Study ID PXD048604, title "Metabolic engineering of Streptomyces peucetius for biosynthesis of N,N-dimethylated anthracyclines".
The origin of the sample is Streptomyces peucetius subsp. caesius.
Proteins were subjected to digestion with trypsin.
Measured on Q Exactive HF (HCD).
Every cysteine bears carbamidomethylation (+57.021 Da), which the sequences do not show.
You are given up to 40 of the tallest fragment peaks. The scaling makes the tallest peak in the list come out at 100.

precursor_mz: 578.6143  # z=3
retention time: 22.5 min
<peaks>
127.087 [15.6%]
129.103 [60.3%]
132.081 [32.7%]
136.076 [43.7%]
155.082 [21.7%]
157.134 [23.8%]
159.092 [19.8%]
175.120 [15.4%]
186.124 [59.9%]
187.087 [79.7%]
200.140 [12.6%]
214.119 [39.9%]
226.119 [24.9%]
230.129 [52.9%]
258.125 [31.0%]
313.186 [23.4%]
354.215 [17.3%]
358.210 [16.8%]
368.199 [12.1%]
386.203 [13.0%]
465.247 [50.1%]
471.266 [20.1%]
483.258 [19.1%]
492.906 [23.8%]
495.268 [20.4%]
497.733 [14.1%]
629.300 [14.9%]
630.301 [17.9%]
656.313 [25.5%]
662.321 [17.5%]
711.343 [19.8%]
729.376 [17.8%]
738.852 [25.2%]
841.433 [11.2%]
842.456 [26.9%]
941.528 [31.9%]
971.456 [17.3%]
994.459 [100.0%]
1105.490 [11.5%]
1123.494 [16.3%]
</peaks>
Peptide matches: {"AWPGAKEPGESEHGGPK": 0.90}
Mods: none | Elemental formula: C76H112N22O25 | Monoisotopic mass: 1732.8169 Da | Mass error: +2.4 ppm | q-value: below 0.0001 | Taxon: Streptomyces peucetius | Observed mass: 1732.821 Da
Annotated peaks: 129.10 [y1-H2O], 159.09 [Imm-W], 226.12 [internal-PGA], 230.13 [a2], 258.13 [b2], 354.22 [internal-PGAK], 358.21 [y4], 386.20 [internal-GAKE], 483.26 [internal-PGAKE], 492.91 [y15 3+], 495.27 [y5], 497.73 [y10 2+], 711.34 [y7], 738.85 [y15 2+], 994.46 [y10], 1105.49 [y11-H2O], 1123.49 [y11]